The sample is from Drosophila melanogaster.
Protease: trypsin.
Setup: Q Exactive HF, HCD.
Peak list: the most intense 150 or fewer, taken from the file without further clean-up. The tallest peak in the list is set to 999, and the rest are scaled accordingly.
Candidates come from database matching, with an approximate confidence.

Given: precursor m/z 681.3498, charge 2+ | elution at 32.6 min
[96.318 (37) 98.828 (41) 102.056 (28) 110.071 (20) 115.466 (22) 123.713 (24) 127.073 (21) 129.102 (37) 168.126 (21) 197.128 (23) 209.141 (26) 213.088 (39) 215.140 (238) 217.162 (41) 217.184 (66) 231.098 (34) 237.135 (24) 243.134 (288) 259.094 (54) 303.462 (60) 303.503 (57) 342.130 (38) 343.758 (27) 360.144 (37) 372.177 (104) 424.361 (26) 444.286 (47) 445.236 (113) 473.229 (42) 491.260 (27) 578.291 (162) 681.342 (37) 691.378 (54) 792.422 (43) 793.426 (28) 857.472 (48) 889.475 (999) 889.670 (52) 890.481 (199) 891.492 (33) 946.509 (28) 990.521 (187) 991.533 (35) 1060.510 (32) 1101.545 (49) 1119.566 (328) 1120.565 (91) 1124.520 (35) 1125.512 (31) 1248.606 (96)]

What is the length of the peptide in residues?
The peptide has 12 residues.

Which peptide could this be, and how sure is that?
IEETPTISNTTR (confidence 99%)

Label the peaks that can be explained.
889.475	y8
1119.566	y10
243.134	b2
215.140	a2
890.481	y8 isotope
990.521	y9
578.291	y5
445.236	y8++
372.177	b3
1248.606	y11
1120.565	y10 isotope
691.378	y6
259.094	internal EE
1101.545	y10-H2O
792.422	y7
473.229	b4
213.088	internal ET-H2O
991.533	y9 isotope
231.098	internal ET
891.492	y8 2nd isotope
793.426	y7 isotope
102.056	imm(E)
491.260	y4

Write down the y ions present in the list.
y4, y5, y6, y7, y8, y9, y10 and y11.

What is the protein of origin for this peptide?
GH14779p (Dmel\CG7054, Q9VD02), residues 125 to 136.

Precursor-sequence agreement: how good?
The calculated m/z comes out at 681.3490, for an error of +1.2 ppm.

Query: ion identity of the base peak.
Ion y8 is the peak at m/z 889.475: the last 8 residues (PTISNTTR), charge 1+.